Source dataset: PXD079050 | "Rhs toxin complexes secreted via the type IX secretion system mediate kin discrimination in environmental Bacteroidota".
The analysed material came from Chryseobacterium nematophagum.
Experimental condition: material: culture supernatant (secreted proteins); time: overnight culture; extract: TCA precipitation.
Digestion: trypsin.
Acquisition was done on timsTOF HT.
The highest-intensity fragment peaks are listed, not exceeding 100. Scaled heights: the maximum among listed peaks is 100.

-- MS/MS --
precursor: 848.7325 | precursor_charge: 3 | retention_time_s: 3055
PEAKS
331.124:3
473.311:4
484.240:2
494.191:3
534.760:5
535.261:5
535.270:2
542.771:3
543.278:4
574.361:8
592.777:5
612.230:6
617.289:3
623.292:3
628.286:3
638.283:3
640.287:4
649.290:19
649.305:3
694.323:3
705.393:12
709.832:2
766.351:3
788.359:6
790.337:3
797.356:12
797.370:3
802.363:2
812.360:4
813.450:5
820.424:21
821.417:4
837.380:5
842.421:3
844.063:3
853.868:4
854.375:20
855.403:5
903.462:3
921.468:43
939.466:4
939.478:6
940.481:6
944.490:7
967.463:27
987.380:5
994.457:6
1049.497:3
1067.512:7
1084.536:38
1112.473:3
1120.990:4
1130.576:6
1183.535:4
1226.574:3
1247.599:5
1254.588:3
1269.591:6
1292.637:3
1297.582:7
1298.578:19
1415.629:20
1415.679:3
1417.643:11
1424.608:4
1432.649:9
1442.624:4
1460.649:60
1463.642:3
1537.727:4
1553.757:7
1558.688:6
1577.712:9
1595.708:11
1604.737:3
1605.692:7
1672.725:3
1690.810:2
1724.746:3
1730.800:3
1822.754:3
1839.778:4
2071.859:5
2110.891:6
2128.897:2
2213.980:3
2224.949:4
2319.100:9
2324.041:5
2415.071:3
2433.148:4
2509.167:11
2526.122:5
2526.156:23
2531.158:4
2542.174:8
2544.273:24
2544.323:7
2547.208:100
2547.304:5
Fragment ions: 473.311 y(5)+; 574.361 y(6)+ +T; 705.393 y(7)+ +M; 820.424 y(8)+ +D; 921.468 y(9)+ +T; 1084.536 y(10)+ +Y; 542.771 y(10)++; 1247.599 y(11)+ +Y; 1577.712 y(14)+ +TDN; 1690.810 y(15)+ +I; 797.356 b(6)+; 854.375 b(7)+ +G; 967.463 b(8)+ +I; 484.240 b(8)++; 534.760 b(9)++ +T; 1183.535 b(10)+ +D; 1297.582 b(11)+ +N; 649.290 b(11)++; 1460.649 b(12)+ +Y; 812.360 b(13)++ +Y; 1724.746 b(14)+ +T; 1839.778 b(15)+ +D; 2071.859 b(17)+ +MT; 2128.897 b(18)+ +G; 903.462 y(9)-H2O+; 1067.512 y(10)-NH3+; 837.380 y(15)-NH3++; 1730.800 y(16)-NH3+; 640.287 b(11)-H2O++; 1442.624 b(12)-H2O+; 1605.692 b(13)-H2O+; 853.868 b(14)-H2O++; 1822.754 b(15)-NH3+; 2110.891 b(18)-H2O+; 2224.949 b(19)-NH3+; 1112.473 b(19)-H2O++; 2324.041 b(20)-NH3+; 939.466 a(8)+; 1269.591 a(11)+; 1432.649 a(12)+; 331.124 internal TDN; 494.191 internal TDNY; 535.261 b(9)++ isotope; 543.278 y(10)++ isotope
Plausible peptides:
#1 TDRNYFGITDNYYTDMTGLVGK: 99%
Modifications: none; Theoretical neutral mass: 2543.1639 Da; Intensity explained: 50%; Cleavages seen: 13 of 21; Neutral mass: 2543.176 Da